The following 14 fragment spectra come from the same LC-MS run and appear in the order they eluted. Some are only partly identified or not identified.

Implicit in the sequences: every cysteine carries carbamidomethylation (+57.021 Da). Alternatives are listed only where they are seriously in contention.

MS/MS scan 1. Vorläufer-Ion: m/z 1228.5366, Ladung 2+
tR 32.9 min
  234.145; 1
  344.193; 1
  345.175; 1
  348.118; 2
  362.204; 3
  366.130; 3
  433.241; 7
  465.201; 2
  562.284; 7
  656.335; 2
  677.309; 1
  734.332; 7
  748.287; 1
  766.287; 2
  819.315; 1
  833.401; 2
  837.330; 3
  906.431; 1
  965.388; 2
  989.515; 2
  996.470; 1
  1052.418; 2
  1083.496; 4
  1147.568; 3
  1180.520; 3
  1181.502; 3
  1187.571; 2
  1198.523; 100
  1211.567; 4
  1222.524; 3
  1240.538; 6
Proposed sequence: HQGVM(ox)VGM(ox)GQKDCYVGDEAQSK
Probability correct: 90%
Assigned peaks:
mz,ion
234.145,y2
362.204,y3
433.241,y4
562.284,y5
677.309,y6
734.332,y7
833.401,y8
996.470,y9
344.193,y3-18
345.175,y3-17

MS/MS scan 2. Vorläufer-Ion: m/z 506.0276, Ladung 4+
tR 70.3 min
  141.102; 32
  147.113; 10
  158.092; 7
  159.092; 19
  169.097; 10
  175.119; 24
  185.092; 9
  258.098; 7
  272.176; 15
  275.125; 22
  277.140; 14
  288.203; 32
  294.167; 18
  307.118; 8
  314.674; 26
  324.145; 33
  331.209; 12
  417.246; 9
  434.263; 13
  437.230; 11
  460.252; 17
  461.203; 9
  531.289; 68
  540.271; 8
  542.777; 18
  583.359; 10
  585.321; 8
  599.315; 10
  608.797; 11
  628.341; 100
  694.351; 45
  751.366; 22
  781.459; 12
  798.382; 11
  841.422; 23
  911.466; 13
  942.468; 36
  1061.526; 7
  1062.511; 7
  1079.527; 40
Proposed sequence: ASKPMKPAASDLPVPAEGVR
Probability correct: 90%
Assigned peaks:
mz,ion
175.119,y1
331.209,y3
460.252,y4
531.289,y5
628.341,y6
314.674,y6^2+
542.777,b11^2+
599.315,b12^2+
158.092,y1-17

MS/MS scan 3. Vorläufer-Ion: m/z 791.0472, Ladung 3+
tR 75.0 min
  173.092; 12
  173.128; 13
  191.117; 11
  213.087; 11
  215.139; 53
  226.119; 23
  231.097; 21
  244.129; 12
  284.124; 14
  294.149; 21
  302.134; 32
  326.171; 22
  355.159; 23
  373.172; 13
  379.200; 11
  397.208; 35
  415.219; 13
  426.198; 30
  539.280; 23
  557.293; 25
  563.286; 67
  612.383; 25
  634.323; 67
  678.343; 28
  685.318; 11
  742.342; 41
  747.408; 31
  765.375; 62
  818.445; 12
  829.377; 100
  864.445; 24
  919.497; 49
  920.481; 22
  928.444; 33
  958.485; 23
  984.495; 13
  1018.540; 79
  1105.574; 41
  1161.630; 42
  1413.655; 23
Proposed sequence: AATEALGEKSPEGTTVSGYDIM(ox)K
Probability correct: 90%
Assigned peaks:
mz,ion
294.149,y2
685.318,y5
742.342,y6
829.377,y7
928.444,y8
1413.655,y13
244.129,b3
373.172,b4
557.293,b6
958.485,b10
678.343,y6-64
765.375,y7-64
864.445,y8-64
226.119,b3-18
355.159,b4-18
426.198,b5-18
539.280,b6-18
284.124,internal-PEG
302.134,internal-ATE
415.219,internal-TEAL

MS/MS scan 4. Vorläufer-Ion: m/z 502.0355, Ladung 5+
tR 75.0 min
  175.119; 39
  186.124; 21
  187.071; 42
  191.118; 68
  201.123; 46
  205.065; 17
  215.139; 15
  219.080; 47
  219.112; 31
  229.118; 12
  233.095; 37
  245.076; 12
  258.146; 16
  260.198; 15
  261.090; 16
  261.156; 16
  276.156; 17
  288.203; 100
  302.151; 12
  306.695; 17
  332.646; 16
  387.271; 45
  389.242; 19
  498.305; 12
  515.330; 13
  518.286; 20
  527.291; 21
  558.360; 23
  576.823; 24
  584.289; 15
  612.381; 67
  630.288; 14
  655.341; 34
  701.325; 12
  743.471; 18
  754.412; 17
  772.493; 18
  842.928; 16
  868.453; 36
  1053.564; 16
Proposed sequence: ADMEDLM(ox)SSKDDVGKNVHELEK
Probability correct: 70%
Competing matches: ADM(ox)EDLMSSKDDVGKNVHELEK (confidence 15%)
Same sequence; the site is what is uncertain.
Assigned peaks (best match):
mz,ion
276.156,y2
389.242,y3
518.286,y4
655.341,y5
754.412,y6
868.453,y7
1053.564,y9
527.291,y9^2+
576.823,y10^2+
842.928,y15^2+
187.071,b2
258.146,y2-18

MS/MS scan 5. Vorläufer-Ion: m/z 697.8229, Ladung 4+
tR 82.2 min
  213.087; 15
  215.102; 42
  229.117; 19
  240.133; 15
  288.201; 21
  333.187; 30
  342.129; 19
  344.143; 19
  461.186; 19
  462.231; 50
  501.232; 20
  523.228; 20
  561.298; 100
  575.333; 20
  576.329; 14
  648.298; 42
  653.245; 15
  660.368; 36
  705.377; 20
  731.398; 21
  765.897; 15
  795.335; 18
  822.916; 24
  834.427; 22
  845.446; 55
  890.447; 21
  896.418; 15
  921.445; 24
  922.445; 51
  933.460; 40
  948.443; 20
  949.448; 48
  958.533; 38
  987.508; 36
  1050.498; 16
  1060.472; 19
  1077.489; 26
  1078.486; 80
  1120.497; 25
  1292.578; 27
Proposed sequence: KQEDFM(ox)TTM(ox)DANEEKINAVVETGR
Probability correct: 99%
Assigned peaks:
mz,ion
333.187,y3
462.231,y4
561.298,y5
660.368,y6
731.398,y7
845.446,y8
958.533,y9
822.916,y15^2+
501.232,b4
648.298,b5
795.335,b6
240.133,b2-17

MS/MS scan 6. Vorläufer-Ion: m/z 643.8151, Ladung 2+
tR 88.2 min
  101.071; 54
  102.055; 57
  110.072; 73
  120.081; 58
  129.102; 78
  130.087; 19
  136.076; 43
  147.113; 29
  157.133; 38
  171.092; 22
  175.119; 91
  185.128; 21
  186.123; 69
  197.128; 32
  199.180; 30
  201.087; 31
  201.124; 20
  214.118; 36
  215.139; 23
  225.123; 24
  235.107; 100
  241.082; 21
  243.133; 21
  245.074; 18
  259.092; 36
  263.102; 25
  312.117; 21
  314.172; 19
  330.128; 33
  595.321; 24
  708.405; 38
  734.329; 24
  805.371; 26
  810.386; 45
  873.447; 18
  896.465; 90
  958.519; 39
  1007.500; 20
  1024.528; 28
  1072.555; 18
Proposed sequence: DFQGMLEYKR
Probability correct: 99%
Assigned peaks:
mz,ion
175.119,y1
595.321,y4
708.405,y5
896.465,y7
1024.528,y8
263.102,b2
1007.500,y8-17
235.107,a2
101.071,Q immonium
102.055,E immonium
120.081,F immonium
136.076,Y immonium

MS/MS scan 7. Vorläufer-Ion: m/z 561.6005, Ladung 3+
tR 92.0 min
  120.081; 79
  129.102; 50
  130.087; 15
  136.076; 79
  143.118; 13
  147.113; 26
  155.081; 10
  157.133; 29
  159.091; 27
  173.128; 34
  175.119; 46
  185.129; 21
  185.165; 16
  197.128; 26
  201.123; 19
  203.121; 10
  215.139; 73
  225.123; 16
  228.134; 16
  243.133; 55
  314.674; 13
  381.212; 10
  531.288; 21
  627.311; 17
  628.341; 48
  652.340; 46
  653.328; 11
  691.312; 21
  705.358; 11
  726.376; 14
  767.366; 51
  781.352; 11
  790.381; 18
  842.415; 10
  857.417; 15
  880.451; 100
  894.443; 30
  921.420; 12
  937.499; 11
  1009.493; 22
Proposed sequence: EKGVNSFMVYM(ox)AYK
Probability correct: 90%
Assigned peaks:
mz,ion
147.113,y1
381.212,y3
691.312,y5
790.381,y6
921.420,y7
129.102,y1-18
130.087,y1-17
627.311,y5-64
857.417,y7-64
120.081,F immonium
136.076,Y immonium

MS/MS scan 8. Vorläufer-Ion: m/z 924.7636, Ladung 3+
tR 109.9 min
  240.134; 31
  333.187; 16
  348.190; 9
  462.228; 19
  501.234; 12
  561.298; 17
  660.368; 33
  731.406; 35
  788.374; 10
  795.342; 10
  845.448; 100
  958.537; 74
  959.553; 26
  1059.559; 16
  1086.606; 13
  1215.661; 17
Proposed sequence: KQEDFM(ox)TTMDANEEKINAVVETGR
Probability correct: 65%
Competing matches: KQEDFMTTM(ox)DANEEKINAVVETGR (confidence 25%)
Same sequence; the site is what is uncertain.
Assigned peaks (best match):
mz,ion
333.187,y3
462.228,y4
561.298,y5
660.368,y6
731.406,y7
845.448,y8
958.537,y9
1086.606,y10
1215.661,y11
501.234,b4
795.342,b6
240.134,b2-17

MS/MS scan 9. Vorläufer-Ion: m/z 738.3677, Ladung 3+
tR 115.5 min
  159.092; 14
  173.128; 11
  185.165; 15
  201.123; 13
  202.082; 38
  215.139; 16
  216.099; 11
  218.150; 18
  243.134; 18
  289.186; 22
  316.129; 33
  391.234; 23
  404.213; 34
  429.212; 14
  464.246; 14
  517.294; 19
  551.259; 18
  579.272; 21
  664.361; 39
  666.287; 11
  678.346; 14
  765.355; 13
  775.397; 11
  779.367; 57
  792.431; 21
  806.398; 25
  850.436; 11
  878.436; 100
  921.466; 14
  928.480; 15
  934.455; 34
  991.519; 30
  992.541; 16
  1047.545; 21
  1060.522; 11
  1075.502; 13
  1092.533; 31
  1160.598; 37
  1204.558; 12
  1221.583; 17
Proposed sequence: LGEHNIDVLEGGEQFIDAEK
Probability correct: 80%
Competing matches: something else (confidence 20%)
Assigned peaks:
mz,ion
850.436,y7
551.259,b5
779.367,b7
878.436,b8
991.519,b9
1075.502,y10-18
1204.558,y11-18

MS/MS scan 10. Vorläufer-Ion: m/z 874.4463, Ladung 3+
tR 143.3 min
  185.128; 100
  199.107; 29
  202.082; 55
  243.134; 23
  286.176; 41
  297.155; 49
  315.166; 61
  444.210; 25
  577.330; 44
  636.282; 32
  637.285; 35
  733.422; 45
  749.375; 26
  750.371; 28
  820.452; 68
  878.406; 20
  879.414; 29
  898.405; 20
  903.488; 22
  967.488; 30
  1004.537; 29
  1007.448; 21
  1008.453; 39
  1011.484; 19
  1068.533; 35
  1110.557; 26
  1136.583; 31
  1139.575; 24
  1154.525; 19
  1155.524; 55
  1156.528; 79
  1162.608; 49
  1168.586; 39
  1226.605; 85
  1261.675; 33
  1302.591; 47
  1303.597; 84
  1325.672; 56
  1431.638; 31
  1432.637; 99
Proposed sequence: LATPTYGDLNHLVSATM(ox)SGVTTSLR
Probability correct: 90%
Assigned peaks:
mz,ion
577.330,y5
733.422,y7
820.452,y8
967.488,y9
1068.533,y10
1139.575,y11
1226.605,y12
1325.672,y13
1168.586,y22^2+
185.128,b2
286.176,b3
903.488,y9-64
1004.537,y10-64
1162.608,y12-64
1261.675,y13-64
1136.583,y22-64^2+
Likely co-fragmented peptide: NSIEFFEEISDEASK (2+, m/z 872.90): b2 202.082, b3 315.166, b4 444.210, y6 636.282, y8 878.406, y9 1007.448, y10 1154.525

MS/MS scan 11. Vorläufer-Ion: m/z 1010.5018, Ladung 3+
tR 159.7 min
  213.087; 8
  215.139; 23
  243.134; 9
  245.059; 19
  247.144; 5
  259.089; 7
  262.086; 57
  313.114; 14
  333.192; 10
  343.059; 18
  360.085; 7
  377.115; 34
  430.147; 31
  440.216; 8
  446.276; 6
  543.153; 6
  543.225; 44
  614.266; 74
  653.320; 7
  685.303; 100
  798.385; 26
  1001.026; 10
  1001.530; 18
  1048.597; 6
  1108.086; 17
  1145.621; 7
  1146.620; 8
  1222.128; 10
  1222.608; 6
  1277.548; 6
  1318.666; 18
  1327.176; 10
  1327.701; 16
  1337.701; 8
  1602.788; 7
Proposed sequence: NM(ox)DPLNDNVATLLHQSSDRFVAELWK
Probability correct: 90%
Assigned peaks:
mz,ion
333.192,y2
446.276,y3
1048.597,y8
1337.701,y11
1602.788,y13
1001.026,y17^2+
1222.128,y21^2+
1327.176,y23^2+
262.086,b2
377.115,b3
1145.621,y9-18
1318.666,y23-17^2+
245.059,b2-17
313.114,b3-64
360.085,b3-17
440.216,internal-DPLN
1001.530,y17^2+ iso1
1146.620,y9-18 iso1

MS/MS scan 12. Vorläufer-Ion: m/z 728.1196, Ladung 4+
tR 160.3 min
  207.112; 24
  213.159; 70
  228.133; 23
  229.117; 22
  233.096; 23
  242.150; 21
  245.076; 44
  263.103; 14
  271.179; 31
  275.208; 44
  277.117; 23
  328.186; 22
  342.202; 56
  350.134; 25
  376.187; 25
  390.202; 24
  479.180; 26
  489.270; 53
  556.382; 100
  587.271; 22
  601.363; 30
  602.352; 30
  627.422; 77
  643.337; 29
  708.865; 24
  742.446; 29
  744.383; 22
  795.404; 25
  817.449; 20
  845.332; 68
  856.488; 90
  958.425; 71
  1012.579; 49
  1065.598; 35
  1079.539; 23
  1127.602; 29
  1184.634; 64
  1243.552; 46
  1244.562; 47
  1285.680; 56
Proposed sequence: IVEFLQSFDEITAMTGDGVNDAPALKK
Probability correct: 99%
Assigned peaks:
mz,ion
275.208,y2
556.382,y5
627.422,y6
742.446,y7
856.488,y8
1012.579,y10
1127.602,y11
1184.634,y12
1285.680,y13
643.337,y13^2+
708.865,y14^2+
744.383,y15^2+
213.159,b2
342.202,b3
489.270,b4
602.352,b5
817.449,b7
1079.539,b9
229.117,internal-VE
233.096,internal-MT
242.150,internal-LQ
245.076,internal-DE
263.103,internal-FD
277.117,internal-EF
350.134,internal-SFD
376.187,internal-VEF
390.202,internal-EFL
479.180,internal-SFDE

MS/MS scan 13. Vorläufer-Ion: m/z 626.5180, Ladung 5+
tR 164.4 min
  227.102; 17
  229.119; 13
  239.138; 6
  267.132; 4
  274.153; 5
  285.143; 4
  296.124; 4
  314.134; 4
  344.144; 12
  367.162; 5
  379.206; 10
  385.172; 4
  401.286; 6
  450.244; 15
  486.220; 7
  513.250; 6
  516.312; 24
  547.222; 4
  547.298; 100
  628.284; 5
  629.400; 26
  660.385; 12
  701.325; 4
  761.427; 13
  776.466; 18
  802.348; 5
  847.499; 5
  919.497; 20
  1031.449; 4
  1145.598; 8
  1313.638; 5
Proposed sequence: LSEEELKQLENVLDDLDPESATLPAGFR
Probability correct: 90%
Assigned peaks:
mz,ion
379.206,y3
450.244,y4
547.298,y5
274.153,y5^2+
660.385,y6
761.427,y7
919.497,y9
1145.598,y11
701.325,b6
1313.638,b11
227.102,internal-PE
229.119,internal-LD
296.124,internal-PES-18
314.134,internal-PES
344.144,internal-LDD
385.172,internal-PESA
486.220,internal-PESAT

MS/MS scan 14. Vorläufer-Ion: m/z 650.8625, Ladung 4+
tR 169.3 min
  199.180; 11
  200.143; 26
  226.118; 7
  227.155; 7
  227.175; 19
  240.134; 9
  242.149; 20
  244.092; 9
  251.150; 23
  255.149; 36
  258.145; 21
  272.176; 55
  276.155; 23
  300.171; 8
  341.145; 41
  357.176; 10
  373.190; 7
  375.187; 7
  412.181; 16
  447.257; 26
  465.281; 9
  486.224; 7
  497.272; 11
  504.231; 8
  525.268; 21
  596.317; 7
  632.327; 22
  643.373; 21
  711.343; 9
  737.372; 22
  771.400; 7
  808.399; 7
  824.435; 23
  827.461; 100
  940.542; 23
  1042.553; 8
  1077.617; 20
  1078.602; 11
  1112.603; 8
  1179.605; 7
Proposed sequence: WLPAGDALLQMITIHLPSPVTAQK
Probability correct: 90%
Assigned peaks:
mz,ion
447.257,y4
643.373,y6
827.461,y8
940.542,y9
1077.617,y10
300.171,b2
711.343,b7
824.435,b8
258.145,y2-17
1179.605,b11-17
272.176,a2
199.180,internal-LL-28
226.118,internal-PAG
227.175,internal-LL
242.149,internal-LQ
244.092,internal-AGD
251.150,internal-IH
341.145,internal-PAGD
357.176,internal-GDAL
373.190,internal-LQM
412.181,internal-PAGDA
465.281,internal-ITIH
497.272,internal-PVTAQ
525.268,internal-PAGDAL

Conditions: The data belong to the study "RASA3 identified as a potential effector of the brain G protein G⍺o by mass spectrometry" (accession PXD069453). Sample from Mus musculus. Protease for the digest: trypsin. Instrument: Q Exactive Plus.